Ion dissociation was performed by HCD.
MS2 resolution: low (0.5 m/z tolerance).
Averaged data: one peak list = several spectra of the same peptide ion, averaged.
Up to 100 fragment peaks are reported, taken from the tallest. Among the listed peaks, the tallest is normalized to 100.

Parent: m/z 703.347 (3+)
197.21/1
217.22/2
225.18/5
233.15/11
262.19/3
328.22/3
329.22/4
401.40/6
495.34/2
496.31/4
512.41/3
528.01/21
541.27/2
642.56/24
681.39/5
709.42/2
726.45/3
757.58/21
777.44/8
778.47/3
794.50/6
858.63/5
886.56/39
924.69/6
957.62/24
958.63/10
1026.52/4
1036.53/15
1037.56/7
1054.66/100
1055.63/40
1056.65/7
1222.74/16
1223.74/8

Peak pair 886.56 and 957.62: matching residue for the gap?
Gap: 71.06 | Match: alanine (A) | Residue mass: 71.04

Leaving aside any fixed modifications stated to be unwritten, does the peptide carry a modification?
Yes, this peptide carries carbamidomethylation on C7.

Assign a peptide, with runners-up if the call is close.
EMIQSHC[Carbamidomethyl]PAPAEDIQILR 0.99

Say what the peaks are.
233.15 → a2
401.40 → y3
512.41 → y4-NH3
528.01 → b9^2 or y9^2
642.56 → y5
726.45 → b6
757.58 → y6
886.56 → y7
924.69 → y16^2
957.62 → y8
958.63 → y8 isotope
1036.53 → b9-H2O
1054.66 → y9
1055.63 → y9 isotope
1222.74 → y11 or b11